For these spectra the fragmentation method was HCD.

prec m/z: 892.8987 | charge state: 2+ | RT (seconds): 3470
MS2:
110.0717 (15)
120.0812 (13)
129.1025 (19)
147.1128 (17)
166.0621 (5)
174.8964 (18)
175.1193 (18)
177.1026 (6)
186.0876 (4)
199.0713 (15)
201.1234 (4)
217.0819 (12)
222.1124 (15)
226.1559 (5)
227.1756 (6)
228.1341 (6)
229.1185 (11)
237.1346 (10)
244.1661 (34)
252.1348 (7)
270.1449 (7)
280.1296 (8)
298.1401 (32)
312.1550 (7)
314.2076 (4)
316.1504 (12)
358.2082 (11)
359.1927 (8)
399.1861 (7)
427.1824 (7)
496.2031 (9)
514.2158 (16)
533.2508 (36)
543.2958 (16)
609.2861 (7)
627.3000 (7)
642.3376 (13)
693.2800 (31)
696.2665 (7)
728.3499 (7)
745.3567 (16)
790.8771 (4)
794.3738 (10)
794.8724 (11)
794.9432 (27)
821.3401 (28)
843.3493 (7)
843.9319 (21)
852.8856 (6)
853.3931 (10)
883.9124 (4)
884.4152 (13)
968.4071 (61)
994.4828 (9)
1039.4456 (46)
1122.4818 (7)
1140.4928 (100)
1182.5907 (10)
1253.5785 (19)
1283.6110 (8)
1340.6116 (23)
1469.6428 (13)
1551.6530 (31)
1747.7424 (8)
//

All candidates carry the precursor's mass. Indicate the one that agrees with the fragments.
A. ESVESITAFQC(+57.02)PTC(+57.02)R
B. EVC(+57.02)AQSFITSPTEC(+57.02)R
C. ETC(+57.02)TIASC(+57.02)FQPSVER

Answer: A
How many b and y ions match? 12 for A, 2 for B and 1 for C.

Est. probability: 99%
Fragment assignments:
120.0812: Imm-F
175.1193: y1
199.0713: b2-H2O
201.1234: internal SI
217.0819: b2
229.1185: internal VE
298.1401: b3-H2O
316.1504: b3
427.1824: b4-H2O
514.2158: b5-H2O
533.2508: y4
693.2800: y5
728.3499: b7-H2O
821.3401: y6
968.4071: y7
1039.4456: y8
1122.4818: y9-H2O
1140.4928: y9
1253.5785: y10
1340.6116: y11
1469.6428: y12